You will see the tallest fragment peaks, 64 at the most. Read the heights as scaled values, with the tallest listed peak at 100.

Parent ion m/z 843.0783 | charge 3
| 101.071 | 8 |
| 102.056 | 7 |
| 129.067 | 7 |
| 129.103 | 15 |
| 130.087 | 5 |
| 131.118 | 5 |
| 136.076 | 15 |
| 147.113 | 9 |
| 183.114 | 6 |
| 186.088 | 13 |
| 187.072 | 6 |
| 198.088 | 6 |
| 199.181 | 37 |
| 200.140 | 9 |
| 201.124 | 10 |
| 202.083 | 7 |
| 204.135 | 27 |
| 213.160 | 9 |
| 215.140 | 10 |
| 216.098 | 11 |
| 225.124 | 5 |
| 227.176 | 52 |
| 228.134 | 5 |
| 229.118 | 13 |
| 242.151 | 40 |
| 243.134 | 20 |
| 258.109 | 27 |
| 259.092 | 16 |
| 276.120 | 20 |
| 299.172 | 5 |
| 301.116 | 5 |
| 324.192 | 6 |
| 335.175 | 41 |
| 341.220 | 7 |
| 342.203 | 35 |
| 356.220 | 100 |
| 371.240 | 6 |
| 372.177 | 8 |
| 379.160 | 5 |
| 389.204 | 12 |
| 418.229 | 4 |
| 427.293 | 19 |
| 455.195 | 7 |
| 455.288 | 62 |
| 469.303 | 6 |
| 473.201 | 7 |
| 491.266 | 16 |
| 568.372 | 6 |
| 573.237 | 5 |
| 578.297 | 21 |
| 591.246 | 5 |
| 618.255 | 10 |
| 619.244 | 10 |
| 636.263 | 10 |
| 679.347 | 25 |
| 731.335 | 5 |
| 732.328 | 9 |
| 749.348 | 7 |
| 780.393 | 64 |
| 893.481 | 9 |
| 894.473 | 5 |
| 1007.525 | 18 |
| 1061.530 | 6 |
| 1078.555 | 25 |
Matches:
  AGENTYIQSNNSGIANITTSGVMGK	very strong, 99%
Elemental formula: C104H171N31O40S
Theoretical neutral mass: 2526.2020 Da
Backbone bonds with an ion: 15 of 24
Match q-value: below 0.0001
Protein match: Flagellar hook protein FlgE (HMPREF9195_01563, A0AA87NRA0)
Position in protein: 388-412
Annotated peaks:
101.071 → a2+
102.056 → imm(E)
129.067 → b2+
129.103 → y1-H2O+
130.087 → y1-NH3+
136.076 → imm(Y)
147.113 → y1+
204.135 → y2+
242.151 → GIA internal
258.109 → b3+
299.172 → IAN internal
301.116 → GEN internal
335.175 → y3+
379.160 → NTY internal
473.201 → b5+
491.266 → y5+
578.297 → y6+
618.255 → b6-H2O+
619.244 → b6-NH3+
636.263 → b6+
679.347 → y7+
731.335 → b7-H2O+
732.328 → b7-NH3+
749.348 → b7+
780.393 → y8+
893.481 → y9+
1007.525 → y10+
1061.530 → y11-NH3+
1078.555 → y11+

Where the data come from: Conditions of this sample: material: cell pellet. Digest: trypsin. The measurements were made on Q Exactive.